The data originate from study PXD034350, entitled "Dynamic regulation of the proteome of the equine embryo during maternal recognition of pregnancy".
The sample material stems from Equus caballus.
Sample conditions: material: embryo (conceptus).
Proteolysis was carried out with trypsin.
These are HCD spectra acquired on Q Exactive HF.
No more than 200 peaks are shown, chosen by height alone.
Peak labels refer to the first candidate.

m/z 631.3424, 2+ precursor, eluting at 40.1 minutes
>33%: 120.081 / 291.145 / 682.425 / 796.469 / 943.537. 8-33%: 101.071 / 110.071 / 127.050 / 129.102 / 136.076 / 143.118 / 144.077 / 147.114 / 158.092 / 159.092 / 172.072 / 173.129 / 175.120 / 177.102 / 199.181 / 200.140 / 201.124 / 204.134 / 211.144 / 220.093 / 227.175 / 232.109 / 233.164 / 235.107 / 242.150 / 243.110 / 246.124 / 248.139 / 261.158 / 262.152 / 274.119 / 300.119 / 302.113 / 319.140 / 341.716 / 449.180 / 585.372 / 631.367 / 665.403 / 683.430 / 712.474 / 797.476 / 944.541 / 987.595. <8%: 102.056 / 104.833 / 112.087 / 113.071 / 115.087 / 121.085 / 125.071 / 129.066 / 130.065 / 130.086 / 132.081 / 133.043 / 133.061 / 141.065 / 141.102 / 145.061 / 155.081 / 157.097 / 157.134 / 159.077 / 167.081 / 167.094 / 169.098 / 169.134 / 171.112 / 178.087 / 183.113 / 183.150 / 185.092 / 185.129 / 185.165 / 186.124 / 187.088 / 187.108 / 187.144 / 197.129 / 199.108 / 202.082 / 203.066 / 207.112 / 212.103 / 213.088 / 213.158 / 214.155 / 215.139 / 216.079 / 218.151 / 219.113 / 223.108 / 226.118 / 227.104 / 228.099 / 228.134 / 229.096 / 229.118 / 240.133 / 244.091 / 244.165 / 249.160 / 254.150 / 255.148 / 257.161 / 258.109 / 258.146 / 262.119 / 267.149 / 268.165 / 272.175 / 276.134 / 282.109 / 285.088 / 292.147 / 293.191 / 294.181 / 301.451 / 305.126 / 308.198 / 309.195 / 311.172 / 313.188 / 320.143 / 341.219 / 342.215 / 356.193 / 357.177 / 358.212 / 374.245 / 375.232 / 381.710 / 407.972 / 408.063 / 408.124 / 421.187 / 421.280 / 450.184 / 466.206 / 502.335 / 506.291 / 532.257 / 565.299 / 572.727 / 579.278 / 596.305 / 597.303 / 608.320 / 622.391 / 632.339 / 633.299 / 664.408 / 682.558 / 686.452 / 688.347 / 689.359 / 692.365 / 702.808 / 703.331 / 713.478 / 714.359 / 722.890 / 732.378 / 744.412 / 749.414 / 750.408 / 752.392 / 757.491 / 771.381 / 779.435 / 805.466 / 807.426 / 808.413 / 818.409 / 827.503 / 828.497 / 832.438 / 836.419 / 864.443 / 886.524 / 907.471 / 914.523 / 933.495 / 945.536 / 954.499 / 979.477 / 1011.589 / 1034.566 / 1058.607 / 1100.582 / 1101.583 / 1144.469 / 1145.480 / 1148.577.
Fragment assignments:
175.120  y1 +R
262.152  y2 +S
375.232  y3 +I
585.372  y5 +PI
293.191  y5++
682.425  y6 +P
341.716  y6++
796.469  y7 +N
943.537  y8 +F
172.072  b1 +[+57.0215]-N
319.140  b2 +F
466.206  b3 +F
158.092  y1-NH3
358.212  y3-NH3
665.403  y6-NH3
779.435  y7-NH3
302.113  b2-NH3
449.180  b3-NH3
144.077  a1
291.145  a2
173.129  int. IS-CO
183.113  int. IS-H2O
183.150  int. PI-CO
199.181  int. II-CO
201.124  int. IS
211.144  int. PI
212.103  int. NP
227.175  int. II
262.119  int. FN
308.198  int. PPI
421.280  int. PPII
112.087  immonium R-NH3
120.081  immonium F
121.085  immonium F M+1
292.147  a2 M+1
320.143  b2 M+1
342.215  y6++ M+1
450.184  b3-NH3 M+1
683.430  y6 M+1
797.476  y7 M+1
944.541  y8 M+1
Proposed sequence: [+57.0215]-NFFNPPIISR
Estimated probability: 0.85
Other contenders: none close
Modified residues: carbamidomethylation on the N-terminus | Formula: C59H88N16O15 | Error: +6.9 ppm | Explained intensity: 45% | Bond coverage: 8 of 9 | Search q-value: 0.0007 | From protein: Coagulation factor V (F5, F7DZ01) | Species: Equus caballus | Observed mass: 1260.670 Da | Order not shown by the fragments: P6-I7